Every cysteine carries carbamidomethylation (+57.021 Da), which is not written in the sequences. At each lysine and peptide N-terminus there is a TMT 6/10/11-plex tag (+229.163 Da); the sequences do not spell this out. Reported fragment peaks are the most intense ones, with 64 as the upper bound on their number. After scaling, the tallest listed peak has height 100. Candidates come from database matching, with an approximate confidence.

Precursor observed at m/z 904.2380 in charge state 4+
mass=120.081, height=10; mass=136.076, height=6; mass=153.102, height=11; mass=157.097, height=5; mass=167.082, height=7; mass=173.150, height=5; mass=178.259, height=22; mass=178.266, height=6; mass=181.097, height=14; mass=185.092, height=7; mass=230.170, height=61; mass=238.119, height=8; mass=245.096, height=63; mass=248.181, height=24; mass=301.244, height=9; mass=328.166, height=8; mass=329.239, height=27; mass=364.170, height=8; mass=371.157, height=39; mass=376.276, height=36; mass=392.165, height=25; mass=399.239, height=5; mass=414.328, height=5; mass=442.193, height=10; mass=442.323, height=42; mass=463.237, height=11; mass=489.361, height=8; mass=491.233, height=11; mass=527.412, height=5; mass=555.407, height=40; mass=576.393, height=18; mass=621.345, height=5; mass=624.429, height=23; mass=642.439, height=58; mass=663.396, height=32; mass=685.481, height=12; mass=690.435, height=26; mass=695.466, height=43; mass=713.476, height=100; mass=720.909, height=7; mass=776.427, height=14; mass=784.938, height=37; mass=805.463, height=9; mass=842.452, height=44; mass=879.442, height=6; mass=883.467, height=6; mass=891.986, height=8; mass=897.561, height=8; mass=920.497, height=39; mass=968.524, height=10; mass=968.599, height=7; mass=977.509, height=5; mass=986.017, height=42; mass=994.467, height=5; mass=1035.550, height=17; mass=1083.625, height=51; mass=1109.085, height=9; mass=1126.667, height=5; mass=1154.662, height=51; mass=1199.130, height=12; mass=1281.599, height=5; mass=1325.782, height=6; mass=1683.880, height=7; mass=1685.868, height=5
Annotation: y1 (376.276), y2 (489.361), y3 (576.393), y4 (690.435), y5 (805.463), y6 (968.524), y7 (1325.782), y7++ (663.396), y8++ (720.909), y9++ (784.938), b1 (329.239), b2 (442.323), b3 (555.407), b4 (642.439), b5 (713.476), b7 (897.561), b8 (968.599), b9 (1083.625), b10 (1154.662), y9-NH3++ (776.427), b4-H2O (624.429), b5-H2O (695.466), a1 (301.244), a2 (414.328), a3 (527.412), a5 (685.481), a10 (1126.667), int(GV) (157.097), int(PS-H2O) (167.082), int(PS) (185.092), int(PSAD) (371.157), int(PSADA) (442.193), imm(F) (120.081), imm(Y) (136.076), tag ion (230.170)
Potential peptides:
- VIISAPSADAPMFVM[Oxidation]GVNQDKYDNSLK (55%)
- VIISAPSADAPM[Oxidation]FVMGVNQDKYDNSLK (45%)

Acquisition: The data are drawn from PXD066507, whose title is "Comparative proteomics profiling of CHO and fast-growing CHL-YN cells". The specimen is from Cricetulus griseus. Experimental condition: tmt channels: CHO-K1-IgG cells, CHL-YN-IgG cells, lung tissue (triplicates); fraction: 12. Protease for the digest: trypsin. Note that the data were acquired on Orbitrap Fusion Lumos with HCD fragmentation.